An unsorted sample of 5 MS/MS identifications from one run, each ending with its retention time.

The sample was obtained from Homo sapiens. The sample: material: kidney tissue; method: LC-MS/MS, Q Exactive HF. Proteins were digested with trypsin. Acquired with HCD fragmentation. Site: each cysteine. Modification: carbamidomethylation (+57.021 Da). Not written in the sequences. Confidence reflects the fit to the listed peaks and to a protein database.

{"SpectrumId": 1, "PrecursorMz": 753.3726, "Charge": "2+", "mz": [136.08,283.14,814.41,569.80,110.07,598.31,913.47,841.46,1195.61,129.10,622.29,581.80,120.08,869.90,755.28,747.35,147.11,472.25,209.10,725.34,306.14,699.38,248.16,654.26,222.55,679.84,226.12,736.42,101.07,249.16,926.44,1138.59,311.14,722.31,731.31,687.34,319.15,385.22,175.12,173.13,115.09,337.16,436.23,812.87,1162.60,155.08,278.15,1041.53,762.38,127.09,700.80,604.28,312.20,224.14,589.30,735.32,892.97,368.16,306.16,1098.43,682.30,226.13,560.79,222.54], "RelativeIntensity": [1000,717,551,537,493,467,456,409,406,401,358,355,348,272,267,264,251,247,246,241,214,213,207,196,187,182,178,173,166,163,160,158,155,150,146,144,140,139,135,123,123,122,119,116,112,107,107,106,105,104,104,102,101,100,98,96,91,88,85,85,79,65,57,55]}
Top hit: FYGPQVN[Deamidated]NISHTK 0.95
Ion assignments: 147.11 [y1]; 248.16 [y2]; 385.22 [y3]; 472.25 [y4]; 699.38 [y6]; 814.41 [y7]; 913.47 [y8]; 1041.53 [y9]; 1138.59 [y10]; 569.80 [y10 2+]; 1195.61 [y11]; 598.31 [y11 2+]; 679.84 [y12 2+]; 311.14 [b2]; 368.16 [b3]; 129.10 [y1-H2O]; 560.79 [y10-H2O 2+]; 589.30 [y11-H2O 2+]; 283.14 [a2]; 127.09 [int(GP-CO)]; 155.08 [int(GP)]; 226.12 [int(PQ)]; 101.07 [imm. Q]; 110.07 [imm. H]; 120.08 [imm. F]; 136.08 [imm. Y]
RT (min): 40.9

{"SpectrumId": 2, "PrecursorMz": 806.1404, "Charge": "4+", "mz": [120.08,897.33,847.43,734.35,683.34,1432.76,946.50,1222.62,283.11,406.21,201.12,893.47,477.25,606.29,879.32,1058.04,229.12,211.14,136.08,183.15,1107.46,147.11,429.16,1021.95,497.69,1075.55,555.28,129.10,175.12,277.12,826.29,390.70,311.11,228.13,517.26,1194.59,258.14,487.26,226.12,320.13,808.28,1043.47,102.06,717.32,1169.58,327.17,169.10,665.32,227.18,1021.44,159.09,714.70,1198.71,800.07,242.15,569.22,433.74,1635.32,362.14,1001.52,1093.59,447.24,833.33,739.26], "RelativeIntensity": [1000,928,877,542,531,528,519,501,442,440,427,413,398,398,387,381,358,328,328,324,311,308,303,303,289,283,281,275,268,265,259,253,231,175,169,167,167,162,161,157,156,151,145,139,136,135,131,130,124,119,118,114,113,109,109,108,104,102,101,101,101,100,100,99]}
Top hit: M[Oxidation]YPTDDSAPLPAGTLDQPLFEVIQEAMQK 0.99
Ion assignments: 147.11 [y1]; 406.21 [y3]; 477.25 [y4]; 606.29 [y5]; 734.35 [y6]; 847.43 [y7]; 946.50 [y8]; 1075.55 [y9]; 1222.62 [y10]; 1432.76 [y12]; 1058.04 [y19 2+]; 311.11 [b2]; 739.26 [b6]; 826.29 [b7]; 897.33 [b8]; 1107.46 [b10]; 129.10 [y1-H2O]; 258.14 [y2-NH3]; 717.32 [y6-NH3]; 808.28 [b7-H2O]; 833.33 [b8-CH4SO]; 879.32 [b8-H2O]; 1043.47 [b10-CH4SO]; 283.11 [a2]; 169.10 [int(AP)]; 183.15 [int(PL-CO)]; 201.12 [int(LD-CO)]; 211.14 [int(PL)]; 226.12 [int(QP)]; 229.12 [int(LD)]; 242.15 [int(IQ)]; 277.12 [int(FE)]; 327.17 [int(PAGT)]; 429.16 [int(PTDD)]; 487.26 [int(PLFE)]; 555.28 [int(PAGTLD)]; 102.06 [imm. E]; 120.08 [imm. F]; 136.08 [imm. Y]
RT (min): 106.9

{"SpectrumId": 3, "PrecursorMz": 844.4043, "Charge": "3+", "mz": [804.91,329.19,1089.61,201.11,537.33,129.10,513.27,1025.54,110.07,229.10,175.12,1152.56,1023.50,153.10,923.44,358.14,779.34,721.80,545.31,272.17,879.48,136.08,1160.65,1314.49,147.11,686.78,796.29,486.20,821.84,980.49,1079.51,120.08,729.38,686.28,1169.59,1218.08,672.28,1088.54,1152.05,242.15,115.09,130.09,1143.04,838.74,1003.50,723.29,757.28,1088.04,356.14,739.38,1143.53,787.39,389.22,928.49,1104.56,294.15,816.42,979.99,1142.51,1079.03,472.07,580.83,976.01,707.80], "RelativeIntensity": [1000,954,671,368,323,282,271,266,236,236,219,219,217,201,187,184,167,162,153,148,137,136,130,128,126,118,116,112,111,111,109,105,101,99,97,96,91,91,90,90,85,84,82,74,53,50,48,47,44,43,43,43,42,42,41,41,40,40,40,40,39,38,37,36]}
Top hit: PMEQSICIDCHAPIGGIDHKPR 0.99
Ion assignments: 175.12 [y1]; 272.17 [y2]; 537.33 [y4]; 879.48 [y8]; 1089.61 [y10]; 545.31 [y10 2+]; 1160.65 [y11]; 580.83 [y11 2+]; 729.38 [y13 2+]; 923.44 [y16 2+]; 979.99 [y17 2+]; 1023.50 [y18 2+]; 1152.05 [y20 2+]; 229.10 [b2]; 358.14 [b3]; 486.20 [b4]; 686.28 [b11 2+]; 721.80 [b12 2+]; 1079.03 [y19-NH3 2+]; 1143.04 [y20-H2O 2+]; 201.11 [a2]; 110.07 [imm. H]; 686.78 [b11 2+ 13C]; 1152.56 [y20 2+ 13C]
RT (min): 45.5

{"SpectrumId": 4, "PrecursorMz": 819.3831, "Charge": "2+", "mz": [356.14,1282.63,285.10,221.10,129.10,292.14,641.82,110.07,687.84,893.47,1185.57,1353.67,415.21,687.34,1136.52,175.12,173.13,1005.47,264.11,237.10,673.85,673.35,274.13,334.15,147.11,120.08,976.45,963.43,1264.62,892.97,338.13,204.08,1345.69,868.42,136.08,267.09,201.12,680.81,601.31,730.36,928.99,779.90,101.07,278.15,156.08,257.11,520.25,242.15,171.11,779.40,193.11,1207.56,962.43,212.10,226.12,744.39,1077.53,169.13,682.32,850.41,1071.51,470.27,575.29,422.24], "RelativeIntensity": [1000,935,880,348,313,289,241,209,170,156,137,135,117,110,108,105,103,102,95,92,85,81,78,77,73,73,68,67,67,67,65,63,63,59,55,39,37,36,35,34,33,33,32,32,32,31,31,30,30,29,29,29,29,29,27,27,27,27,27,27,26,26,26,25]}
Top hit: M[Oxidation]HAPPINMESVHMK 0.99
Ion assignments: 147.11 [y1]; 278.15 [y2]; 415.21 [y3]; 601.31 [y5]; 730.36 [y6]; 1185.57 [y10]; 1282.63 [y11]; 641.82 [y11 2+]; 1353.67 [y12]; 285.10 [b2]; 356.14 [b3]; 680.81 [b12 2+]; 129.10 [y1-H2O]; 1071.51 [y9-NH3]; 1264.62 [y11-H2O]; 221.10 [b2-CH4SO]; 267.09 [b2-H2O]; 292.14 [b3-CH4SO]; 338.13 [b3-H2O]; 257.11 [a2]; 422.24 [int(PPIN)]; 682.32 [int(PPINME)]; 110.07 [imm. H]
RT (min): 40.5

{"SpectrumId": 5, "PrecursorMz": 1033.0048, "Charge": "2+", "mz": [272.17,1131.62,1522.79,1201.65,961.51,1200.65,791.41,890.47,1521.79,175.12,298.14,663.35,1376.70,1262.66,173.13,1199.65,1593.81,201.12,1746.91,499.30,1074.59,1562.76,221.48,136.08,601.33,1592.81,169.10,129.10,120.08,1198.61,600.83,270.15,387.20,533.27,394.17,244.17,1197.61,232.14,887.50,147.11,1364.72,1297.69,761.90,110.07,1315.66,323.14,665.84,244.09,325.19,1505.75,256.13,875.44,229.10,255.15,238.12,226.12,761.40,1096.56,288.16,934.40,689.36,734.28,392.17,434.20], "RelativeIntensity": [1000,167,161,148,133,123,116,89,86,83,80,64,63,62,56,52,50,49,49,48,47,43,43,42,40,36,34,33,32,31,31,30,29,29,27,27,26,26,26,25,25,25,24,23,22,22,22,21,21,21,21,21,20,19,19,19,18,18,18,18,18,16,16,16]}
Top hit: SLSTNGENMGLAVQYLDPR 0.99
Ion assignments: 175.12 [y1]; 272.17 [y2]; 387.20 [y3]; 663.35 [y5]; 791.41 [y6]; 890.47 [y7]; 961.51 [y8]; 1074.59 [y9]; 1131.62 [y10]; 1262.66 [y11]; 1376.70 [y12]; 1505.75 [y13]; 1562.76 [y14]; 201.12 [b2]; 288.16 [b3]; 934.40 [b9]; 255.15 [y2-NH3]; 270.15 [b3-H2O]; 173.13 [a2]; 244.09 [int(EN)]; 136.08 [imm. Y]
RT (min): 74.9